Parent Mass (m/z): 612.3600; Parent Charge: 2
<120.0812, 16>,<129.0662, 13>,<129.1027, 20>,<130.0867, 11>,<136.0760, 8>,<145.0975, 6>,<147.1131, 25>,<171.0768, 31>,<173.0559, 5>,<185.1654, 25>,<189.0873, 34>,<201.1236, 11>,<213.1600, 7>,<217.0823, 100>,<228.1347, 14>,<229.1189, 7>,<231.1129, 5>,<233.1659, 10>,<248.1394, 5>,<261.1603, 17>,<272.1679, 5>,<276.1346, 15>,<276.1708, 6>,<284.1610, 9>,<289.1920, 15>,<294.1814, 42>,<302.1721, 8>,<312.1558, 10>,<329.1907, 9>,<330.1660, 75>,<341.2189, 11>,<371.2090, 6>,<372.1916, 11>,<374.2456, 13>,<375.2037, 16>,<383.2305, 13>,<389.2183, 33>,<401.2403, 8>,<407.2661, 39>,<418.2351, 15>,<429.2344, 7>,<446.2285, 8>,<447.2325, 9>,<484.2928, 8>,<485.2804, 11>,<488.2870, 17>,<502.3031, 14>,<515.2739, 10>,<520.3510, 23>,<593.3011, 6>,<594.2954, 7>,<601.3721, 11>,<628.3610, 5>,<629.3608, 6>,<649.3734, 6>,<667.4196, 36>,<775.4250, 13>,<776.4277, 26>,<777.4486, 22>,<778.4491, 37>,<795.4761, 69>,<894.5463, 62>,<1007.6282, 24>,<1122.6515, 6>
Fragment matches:
y1+ 147.1131
y2+ 294.1814
y3+ 407.2661
y4+ 520.3510
y5+ 667.4196
y6+ 795.4761
y7+ 894.5463
y8+ 1007.6282
y9+ 1122.6515
b2+ 217.0823
b3+ 330.1660
b4+ 429.2344
y1-H2O+ 129.1027
y1-NH3+ 130.0867
y2-H2O+ 276.1708
y6-NH3+ 778.4491
b3-H2O+ 312.1558
a2+ 189.0873
a3+ 302.1721
a4+ 401.2403
int. LV-CO 185.1654
int. DL-CO 201.1236
int. LV 213.1600
int. VQ 228.1347
int. DL 229.1189
int. FL-CO 233.1659
int. QF-CO 248.1394
int. FL 261.1603
int. QF 276.1346
int. LVQ 341.2189
int. FLL 374.2456
int. VQF 375.2037
int. QFL 389.2183
int. LVQF 488.2870
int. QFLL 502.3031
immonium F 120.0812
Peptide matches:
#1 TDLVQFLLFK | high, 99%
Modifications: none
Elemental formula: C60H94N12O15
Monoisotopic mass: 1222.6962 Da
Backbone bonds with an ion: 9 of 9
Precursor neutral mass: 1222.705 Da
Order not shown by the fragments: none

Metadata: Sampled organism(s): Homo sapiens. Fragmentation mode: HCD.